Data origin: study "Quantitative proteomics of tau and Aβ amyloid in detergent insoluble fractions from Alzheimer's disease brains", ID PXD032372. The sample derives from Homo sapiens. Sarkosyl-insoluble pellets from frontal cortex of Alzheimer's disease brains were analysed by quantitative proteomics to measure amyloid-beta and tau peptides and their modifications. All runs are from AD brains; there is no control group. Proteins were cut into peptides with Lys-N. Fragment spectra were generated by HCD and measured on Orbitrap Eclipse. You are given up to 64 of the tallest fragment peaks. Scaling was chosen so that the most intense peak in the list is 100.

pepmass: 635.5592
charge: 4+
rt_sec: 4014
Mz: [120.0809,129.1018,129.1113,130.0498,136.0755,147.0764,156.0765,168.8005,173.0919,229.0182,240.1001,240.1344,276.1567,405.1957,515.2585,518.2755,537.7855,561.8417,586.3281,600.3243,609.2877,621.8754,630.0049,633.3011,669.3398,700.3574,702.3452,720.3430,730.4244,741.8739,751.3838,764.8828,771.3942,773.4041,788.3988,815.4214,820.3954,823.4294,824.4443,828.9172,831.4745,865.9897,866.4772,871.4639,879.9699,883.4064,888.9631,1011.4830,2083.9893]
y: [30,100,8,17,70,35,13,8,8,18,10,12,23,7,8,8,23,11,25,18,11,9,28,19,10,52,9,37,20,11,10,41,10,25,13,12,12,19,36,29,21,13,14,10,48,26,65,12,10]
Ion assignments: 276.1567 (y2 +KE); 405.1957 (y3 +E); 518.2755 (y4 +L); 633.3011 (y5 +D); 720.3430 (y6 +S); 883.4064 (y7 +Y); 1011.4830 (y8 +Q); 600.3243 (b11²⁺); 700.3574 (b13²⁺ +AE); 764.8828 (b14²⁺ +E); 828.9172 (b15²⁺ +Q); 130.0498 (y1-H2O); 820.3954 (b15-NH3²⁺); 136.0755 (immonium Y)
Match: KADSEQLARSIAEEQYSDLEKE, probability 90%
PTMs: none; Elemental formula: C106H171N29O43; Calculated mass: 2538.2086 Da; Precursor error: -0.3 ppm; Intensity explained: 34%; Bond coverage: 9 of 21; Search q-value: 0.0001; Source protein: Rho-associated protein kinase 2 (ROCK2, O75116); Residues: 921-942; Protein's organism: Homo sapiens; Observed mass: 2538.208 Da; Residues the ladder does not order: K1-I11, A12-E13, K21-E22